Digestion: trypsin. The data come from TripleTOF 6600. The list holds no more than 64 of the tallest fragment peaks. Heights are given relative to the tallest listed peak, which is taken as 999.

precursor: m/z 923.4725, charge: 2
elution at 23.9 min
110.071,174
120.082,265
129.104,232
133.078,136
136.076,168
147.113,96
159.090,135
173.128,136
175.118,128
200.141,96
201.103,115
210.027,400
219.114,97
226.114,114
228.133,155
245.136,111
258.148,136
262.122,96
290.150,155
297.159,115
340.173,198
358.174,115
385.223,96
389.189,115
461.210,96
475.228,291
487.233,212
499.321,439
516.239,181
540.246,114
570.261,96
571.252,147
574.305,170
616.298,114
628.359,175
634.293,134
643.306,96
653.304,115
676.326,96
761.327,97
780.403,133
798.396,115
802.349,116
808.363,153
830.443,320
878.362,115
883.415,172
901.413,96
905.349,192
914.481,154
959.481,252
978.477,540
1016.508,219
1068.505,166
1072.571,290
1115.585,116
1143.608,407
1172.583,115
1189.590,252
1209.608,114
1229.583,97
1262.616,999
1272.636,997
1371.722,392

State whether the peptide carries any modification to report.
No reportable modification.

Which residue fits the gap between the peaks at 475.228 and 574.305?
The gap amounts to 99.077; the matching residue is valine (V) at residue mass 99.068.

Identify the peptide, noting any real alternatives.
AFAGQVEALEAMEPAAIK
Estimated confidence: 0.99

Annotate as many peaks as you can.
immonium F 120.082 | y1-18 129.104 | y1 147.113 | b2-18 201.103 | b2 219.114 | b3 290.150 | b5 475.228 | y5 499.321 | b6 574.305 | y6 628.359 | y8 830.443 | precursor-18^2 914.481 | y9 959.481 | b10 1016.508 | y10 1072.571 | y11 1143.608 | y12 1272.636 | y13 1371.722

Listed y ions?
y1, y5, y6, y8, y9, y10, y11, y12 and y13.

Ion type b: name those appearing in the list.
b2, b3, b5, b6 and b10.